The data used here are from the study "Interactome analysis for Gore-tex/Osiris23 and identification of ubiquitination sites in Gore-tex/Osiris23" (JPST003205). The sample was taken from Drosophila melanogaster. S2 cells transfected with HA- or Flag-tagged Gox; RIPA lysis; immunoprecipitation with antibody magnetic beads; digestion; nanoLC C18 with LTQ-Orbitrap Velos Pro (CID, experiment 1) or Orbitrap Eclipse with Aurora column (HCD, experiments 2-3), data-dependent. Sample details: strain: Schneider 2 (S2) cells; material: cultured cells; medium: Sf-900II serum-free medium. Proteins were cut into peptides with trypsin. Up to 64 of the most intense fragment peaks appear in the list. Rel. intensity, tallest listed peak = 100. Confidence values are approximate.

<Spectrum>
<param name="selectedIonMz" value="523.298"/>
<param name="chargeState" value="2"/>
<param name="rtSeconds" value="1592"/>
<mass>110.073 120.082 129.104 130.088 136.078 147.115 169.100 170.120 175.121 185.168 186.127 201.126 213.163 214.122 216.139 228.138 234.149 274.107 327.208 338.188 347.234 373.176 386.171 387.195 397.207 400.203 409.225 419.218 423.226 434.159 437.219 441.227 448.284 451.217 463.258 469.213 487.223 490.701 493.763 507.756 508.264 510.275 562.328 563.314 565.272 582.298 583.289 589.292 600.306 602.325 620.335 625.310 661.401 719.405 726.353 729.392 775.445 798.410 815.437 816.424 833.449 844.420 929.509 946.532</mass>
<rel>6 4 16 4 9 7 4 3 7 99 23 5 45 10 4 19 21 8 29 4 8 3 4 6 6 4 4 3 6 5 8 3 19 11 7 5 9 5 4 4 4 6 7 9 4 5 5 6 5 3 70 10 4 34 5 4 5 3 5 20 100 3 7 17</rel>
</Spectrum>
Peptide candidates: {"VLNVGDTISK": 0.99}
Chemical formula: C45H80N12O16; Theoretical neutral mass: 1044.5815 Da; Bonds covered: 9 of 9; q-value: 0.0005; Protein's organism: Drosophila melanogaster; Residues the ladder does not order: none
Peak assignments: 833.449: y(8)+, 185.168: a(2)+, 620.335: y(6)+, 213.163: b(2)+, 719.405: y(7)+, 327.208: b(3)+, 186.127: int. NV-CO, 234.149: y(2)+, 816.424: y(8)-NH3+, 448.284: y(4)+, 228.138: int. LN, 946.532: y(9)+, 129.104: y(1)-H2O+, 214.122: int. NV, 563.314: y(5)+, 347.234: y(3)+, 274.107: int. GDT, 929.509: y(9)-NH3+, 147.115: y(1)+, 387.195: int. GDTI, 815.437: y(8)-H2O+, 201.126: int. IS, 130.088: y(1)-NH3+, 386.171: int. NVGD, 216.139: y(2)-H2O+, 373.176: int. VGDT, 602.325: y(6)-H2O+